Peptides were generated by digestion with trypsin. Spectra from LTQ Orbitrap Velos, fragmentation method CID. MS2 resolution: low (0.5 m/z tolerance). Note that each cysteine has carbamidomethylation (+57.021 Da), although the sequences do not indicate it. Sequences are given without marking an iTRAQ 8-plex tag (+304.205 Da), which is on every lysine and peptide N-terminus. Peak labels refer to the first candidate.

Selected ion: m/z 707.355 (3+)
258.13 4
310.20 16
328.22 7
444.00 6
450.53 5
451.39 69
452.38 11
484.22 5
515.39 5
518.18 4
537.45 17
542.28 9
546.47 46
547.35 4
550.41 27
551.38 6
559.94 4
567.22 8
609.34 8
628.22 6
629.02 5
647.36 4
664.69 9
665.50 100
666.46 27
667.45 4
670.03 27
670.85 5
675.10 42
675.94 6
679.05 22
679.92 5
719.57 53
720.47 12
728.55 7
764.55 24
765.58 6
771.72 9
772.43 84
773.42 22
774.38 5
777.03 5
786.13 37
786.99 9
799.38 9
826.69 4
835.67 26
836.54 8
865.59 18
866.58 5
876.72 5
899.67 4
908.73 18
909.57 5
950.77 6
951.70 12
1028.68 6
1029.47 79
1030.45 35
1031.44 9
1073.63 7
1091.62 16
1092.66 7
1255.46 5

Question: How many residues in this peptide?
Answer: Its length is 13 residues.

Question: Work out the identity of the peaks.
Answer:
665.50	y3
772.43	b4
1029.47	b6
451.39	y1
719.57	b10-H2O(2+)
546.47	y7(2+)
675.10	y9(2+)
786.13	b11(2+)
1030.45	b6 M+1
550.41	y2
670.03	b9-H2O(2+)
666.46	y3 M+1
835.67	b12(2+)
764.55	y4
679.05	b9(2+)
773.42	b4 M+1
865.59	y5
537.45	y7-H2O(2+)
1091.62	y7
452.38	y1 M+1
609.34	b3
1073.63	y7-H2O
728.55	b10(2+)
1092.66	y7 M+1
765.58	y4 M+1
551.38	y2 M+1
777.03	b11-H2O(2+)
866.58	y5 M+1
1255.46	b8
515.39	b6(2+)
647.36	y3-H2O

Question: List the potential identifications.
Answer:
- GSCYPCPETVDVK (almost certain, 99%)

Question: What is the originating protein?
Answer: Nuclear transcription factor, X-box binding-like 1 (Nfxl1, F1LNF3, Rattus norvegicus), residues 523 to 535 (shared; other genes: 1).

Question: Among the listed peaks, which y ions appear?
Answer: y1, y2, y3, y4, y5, y7 and y9.